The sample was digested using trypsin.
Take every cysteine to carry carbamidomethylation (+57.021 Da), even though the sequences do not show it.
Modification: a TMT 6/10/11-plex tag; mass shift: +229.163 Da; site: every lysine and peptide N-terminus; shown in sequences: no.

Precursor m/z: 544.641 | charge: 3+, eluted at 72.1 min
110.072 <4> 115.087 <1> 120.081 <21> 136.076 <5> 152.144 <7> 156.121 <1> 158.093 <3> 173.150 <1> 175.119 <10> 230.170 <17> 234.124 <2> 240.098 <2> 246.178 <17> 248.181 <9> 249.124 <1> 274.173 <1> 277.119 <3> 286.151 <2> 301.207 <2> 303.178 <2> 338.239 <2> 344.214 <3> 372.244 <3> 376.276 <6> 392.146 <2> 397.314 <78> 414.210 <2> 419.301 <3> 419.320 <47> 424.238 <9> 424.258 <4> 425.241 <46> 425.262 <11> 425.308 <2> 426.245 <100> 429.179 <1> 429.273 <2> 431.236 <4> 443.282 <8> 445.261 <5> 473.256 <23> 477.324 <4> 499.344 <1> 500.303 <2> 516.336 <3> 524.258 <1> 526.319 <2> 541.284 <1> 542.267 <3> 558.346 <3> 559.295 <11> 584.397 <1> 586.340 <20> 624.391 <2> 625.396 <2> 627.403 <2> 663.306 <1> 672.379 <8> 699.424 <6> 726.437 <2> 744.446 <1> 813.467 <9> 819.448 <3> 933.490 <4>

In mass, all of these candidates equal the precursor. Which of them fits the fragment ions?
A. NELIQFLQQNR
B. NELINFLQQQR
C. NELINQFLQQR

The answer is B. Totals of matched b and y ions: 6 for A, 12 for B and 10 for C.

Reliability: very high
Peaks accounted for: 120.081 -> immonium F, 158.093 -> y1-NH3, 175.119 -> y1, 230.170 -> whole tag, 286.151 -> y2-NH3, 303.178 -> y2, 344.214 -> b1, 414.210 -> y3-NH3, 431.236 -> y3, 445.261 -> a2, 473.256 -> b2, 541.284 -> y4-H2O, 542.267 -> y4-NH3, 558.346 -> a3, 559.295 -> y4, 586.340 -> b3, 672.379 -> y5, 699.424 -> b4, 813.467 -> b5, 819.448 -> y6, 933.490 -> y7